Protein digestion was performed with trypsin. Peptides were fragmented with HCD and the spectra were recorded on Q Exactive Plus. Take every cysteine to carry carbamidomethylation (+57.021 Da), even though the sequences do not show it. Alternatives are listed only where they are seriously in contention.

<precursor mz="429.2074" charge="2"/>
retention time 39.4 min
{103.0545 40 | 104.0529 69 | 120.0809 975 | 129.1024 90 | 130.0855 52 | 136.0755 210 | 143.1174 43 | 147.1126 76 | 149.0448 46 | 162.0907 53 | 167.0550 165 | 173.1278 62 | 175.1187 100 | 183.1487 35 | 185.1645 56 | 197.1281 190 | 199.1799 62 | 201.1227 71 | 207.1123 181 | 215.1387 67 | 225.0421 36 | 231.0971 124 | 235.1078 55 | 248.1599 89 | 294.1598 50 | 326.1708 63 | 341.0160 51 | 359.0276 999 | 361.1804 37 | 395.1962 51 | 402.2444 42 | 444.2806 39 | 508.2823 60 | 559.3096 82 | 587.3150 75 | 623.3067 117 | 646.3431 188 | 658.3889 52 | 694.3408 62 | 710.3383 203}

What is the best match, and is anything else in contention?
FSDIM[+15.9949]TK
Posterior probability: 0.99

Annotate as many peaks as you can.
{"immonium F": 120.0809, "y_6": 710.3383, "y_6-CH4SO": 646.3431, "a_2": 207.1123, "y_5": 623.3067, "y_1-H2O": 129.1024, "y_2": 248.1599, "y_5-CH4SO": 559.3096, "y_1": 147.1126, "immonium M": 104.0529, "y_4": 508.2823, "b_2": 235.1078, "y_1-NH3": 130.0855, "y_3": 395.1962, "y_4-CH4SO": 444.2806}

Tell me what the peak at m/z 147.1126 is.
What appears at m/z 147.1126 is y_1, namely the last residue (K), charge 1+.

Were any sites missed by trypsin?
No.